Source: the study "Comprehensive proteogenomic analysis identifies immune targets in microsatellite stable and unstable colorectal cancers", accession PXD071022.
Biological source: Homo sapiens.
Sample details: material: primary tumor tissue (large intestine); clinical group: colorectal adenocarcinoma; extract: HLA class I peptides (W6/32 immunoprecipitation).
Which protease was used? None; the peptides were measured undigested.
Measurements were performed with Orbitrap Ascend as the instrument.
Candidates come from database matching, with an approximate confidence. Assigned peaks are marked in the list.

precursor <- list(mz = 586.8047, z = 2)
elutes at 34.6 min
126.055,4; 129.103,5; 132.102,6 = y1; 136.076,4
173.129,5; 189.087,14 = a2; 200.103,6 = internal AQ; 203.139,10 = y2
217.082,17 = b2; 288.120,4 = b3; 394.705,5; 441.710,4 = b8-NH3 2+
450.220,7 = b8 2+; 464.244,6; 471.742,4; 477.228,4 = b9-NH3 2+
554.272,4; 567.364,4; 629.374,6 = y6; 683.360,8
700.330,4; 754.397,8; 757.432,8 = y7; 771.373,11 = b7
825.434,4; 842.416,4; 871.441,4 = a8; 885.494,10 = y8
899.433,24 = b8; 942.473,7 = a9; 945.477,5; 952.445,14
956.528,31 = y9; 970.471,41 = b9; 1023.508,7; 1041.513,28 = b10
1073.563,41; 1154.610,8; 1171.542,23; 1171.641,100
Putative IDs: {"SEAQQRAQAAL": 0.99}
Elemental formula: C47H81N17O18; Calculated monoisotopic mass: 1171.5945 Da; Bonds covered: 8 of 10; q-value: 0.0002; From protein: Laminin subunit beta-2 (LAMB2, P55268); Residues the ladder does not order: S1-E2, R6-A7